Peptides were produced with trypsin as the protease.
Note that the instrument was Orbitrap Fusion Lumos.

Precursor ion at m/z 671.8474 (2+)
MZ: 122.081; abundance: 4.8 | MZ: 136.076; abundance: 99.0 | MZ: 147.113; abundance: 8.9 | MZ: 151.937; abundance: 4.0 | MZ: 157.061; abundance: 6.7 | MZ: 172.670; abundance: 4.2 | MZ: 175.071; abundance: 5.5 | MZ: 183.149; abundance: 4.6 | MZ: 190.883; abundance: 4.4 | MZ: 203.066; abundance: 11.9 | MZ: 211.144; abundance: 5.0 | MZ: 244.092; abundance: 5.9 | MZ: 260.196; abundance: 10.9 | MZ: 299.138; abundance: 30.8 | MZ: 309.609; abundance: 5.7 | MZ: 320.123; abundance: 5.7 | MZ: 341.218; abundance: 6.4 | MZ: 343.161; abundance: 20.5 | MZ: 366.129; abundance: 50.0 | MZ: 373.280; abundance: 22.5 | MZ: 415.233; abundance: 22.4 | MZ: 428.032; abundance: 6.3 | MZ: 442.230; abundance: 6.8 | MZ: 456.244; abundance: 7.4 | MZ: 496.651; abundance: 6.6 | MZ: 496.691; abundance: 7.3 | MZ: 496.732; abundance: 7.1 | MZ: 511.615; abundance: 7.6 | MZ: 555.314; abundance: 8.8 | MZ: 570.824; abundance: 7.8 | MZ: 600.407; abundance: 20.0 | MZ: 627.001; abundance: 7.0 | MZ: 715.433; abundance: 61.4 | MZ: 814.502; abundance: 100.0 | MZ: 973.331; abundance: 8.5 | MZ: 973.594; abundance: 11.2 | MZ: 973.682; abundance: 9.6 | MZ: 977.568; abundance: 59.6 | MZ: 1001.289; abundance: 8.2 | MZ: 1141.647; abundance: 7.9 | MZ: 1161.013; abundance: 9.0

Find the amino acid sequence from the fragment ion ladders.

Taking the precursor at m/z 671.8474 with its charge of 2+, we get a neutral mass of 1341.680 Da.

Take water plus a proton (19.018) as the start and read the y series from the C-terminus:
y1 147.113: +128.095 = K
y2 260.196: +113.083 = L/I
y3 373.280: +113.084 = L/I
y5 600.407: +227.127 = perhaps A + R, or L/I + N, or Q + V (order unknown)
y6 715.433: +115.026 = D
y7 814.502: +99.069 = V
y8 977.568: +163.066 = Y
Delta (MH+ - last y): 365.12 = residues left unassigned

b-ion series, N-terminus onward, starting at 1.007 (a proton):
b2 203.066: +202.059 = perhaps A + M, or C + V, or D + S (order unknown)
b3 366.129: +163.063 = Y

Together the steps give <202.059>YYVD<227.127>LLK, with each open stretch written as its mass. Read L as L or I.

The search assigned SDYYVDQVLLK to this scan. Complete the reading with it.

202.059 = SD (calculated 202.059)
227.127 = QV (calculated 227.127)
Calculated mass 1341.682 Da; observed 1341.680 Da.

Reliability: 99%
Interpreted peaks:
147.11 y1
260.20 y2
373.28 y3
600.41 y5
715.43 y6
814.50 y7
977.57 y8
203.07 b2
366.13 b3
175.07 a2
244.09 internal DQ
341.22 internal QVL
343.16 internal VDQ
442.23 internal VDQV
456.24 internal DQVL
136.08 immonium Y